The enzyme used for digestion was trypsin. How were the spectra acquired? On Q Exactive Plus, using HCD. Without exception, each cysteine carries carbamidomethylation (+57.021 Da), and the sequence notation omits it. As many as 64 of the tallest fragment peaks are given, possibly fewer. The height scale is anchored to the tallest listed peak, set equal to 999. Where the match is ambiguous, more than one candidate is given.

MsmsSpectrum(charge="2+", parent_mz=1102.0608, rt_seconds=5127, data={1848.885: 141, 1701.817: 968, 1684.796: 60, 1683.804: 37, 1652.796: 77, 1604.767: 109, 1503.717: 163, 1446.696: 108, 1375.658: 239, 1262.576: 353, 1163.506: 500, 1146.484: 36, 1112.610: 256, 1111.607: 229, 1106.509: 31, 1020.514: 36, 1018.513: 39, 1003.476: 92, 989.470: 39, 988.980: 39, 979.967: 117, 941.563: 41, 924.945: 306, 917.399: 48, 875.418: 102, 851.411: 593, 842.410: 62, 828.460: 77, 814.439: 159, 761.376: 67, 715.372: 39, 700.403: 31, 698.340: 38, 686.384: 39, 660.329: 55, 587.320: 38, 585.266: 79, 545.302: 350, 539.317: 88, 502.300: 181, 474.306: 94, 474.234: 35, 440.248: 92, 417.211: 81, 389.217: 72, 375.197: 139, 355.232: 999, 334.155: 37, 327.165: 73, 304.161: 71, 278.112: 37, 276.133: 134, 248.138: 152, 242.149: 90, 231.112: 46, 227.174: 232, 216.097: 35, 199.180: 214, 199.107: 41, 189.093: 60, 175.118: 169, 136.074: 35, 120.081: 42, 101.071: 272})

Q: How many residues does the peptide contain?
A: The peptide has 20 residues.

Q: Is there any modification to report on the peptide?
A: None.

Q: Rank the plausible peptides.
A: LIQFPTGALVCQNTDGLAER
Match probability: 99%

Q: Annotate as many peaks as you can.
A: 175.118: y1, 304.161: y2, 375.197: y3, 545.302: y5, 660.329: y6, 761.376: y7, 875.418: y8, 1003.476: y9, 1163.506: y10, 1262.576: y11, 1375.658: y12, 1446.696: y13, 1503.717: y14, 1604.767: y15, 1701.817: y16, 851.411: y16 2+, 1848.885: y17, 924.945: y17 2+, 988.980: y18 2+, 227.174: b2, 355.232: b3, 502.300: b4, 700.403: b6, 828.460: b8, 1146.484: y10-NH3, 1683.804: y16-H2O, 1684.796: y16-NH3, 842.410: y16-H2O 2+, 979.967: y18-H2O 2+, 199.180: a2, 474.306: a4, 199.107: internal PT, 216.097: internal NT, 242.149: internal IQ, 248.138: internal QF-CO, 276.133: internal QF, 327.165: internal PTGA, 389.217: internal IQF, 440.248: internal PTGAL, 474.234: internal QFPT, 539.317: internal PTGALV, 101.071: immonium Q, 120.081: immonium F

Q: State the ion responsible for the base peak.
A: Ion: b3. m/z: 355.232. Corresponds to the first 3 residues (LIQ), charge 1+.

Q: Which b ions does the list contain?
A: b2, b3, b4, b6 and b8.